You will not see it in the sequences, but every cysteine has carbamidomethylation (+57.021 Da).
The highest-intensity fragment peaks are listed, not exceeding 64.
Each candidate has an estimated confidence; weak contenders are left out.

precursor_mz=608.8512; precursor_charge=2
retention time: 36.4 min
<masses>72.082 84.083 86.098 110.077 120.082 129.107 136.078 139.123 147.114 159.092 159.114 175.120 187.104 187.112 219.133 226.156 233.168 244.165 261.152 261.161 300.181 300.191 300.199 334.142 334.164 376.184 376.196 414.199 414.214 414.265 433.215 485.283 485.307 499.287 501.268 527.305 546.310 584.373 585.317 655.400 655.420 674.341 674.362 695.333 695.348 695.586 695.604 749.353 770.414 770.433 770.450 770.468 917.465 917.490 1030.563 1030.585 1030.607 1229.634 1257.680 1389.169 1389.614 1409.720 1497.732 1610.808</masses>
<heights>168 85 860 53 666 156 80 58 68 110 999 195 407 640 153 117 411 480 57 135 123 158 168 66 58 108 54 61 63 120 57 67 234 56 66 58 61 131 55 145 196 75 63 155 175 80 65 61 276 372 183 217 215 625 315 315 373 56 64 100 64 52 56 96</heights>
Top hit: SVLFDAVAGLPK [near certain]
Modifications: none; Theoretical neutral mass: 1215.6863 Da; Precursor error: +1.3 ppm; Intensity explained: 46%; Bonds covered: 9 of 11; Precursor neutral mass: 1215.688 Da; Residues whose order the peaks leave open: S1-V2, G9-L10
Fragment ions: 147.114 (y1); 244.165 (y2); 414.265 (y4); 485.307 (y5); 584.373 (y6); 655.420 (y7); 770.433 (y8); 1030.585 (y10); 187.104 (b2); 300.191 (b3); 226.156 (y2-H2O); 159.114 (a2); 261.161 (LF internal); 376.184 (LFD internal); 72.082 (imm. V); 86.098 (imm. L/I); 120.082 (imm. F)

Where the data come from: This one is from Streptomyces globisporus. Recorded for this sample: material: mycelium; setting: rhizosphere isolate of wild medicinal plants; medium: ISP-4 broth; time: 3 days growth; extract: intracellular proteins, tryptic digest. Digest: trypsin. Data acquired on TripleTOF 5600.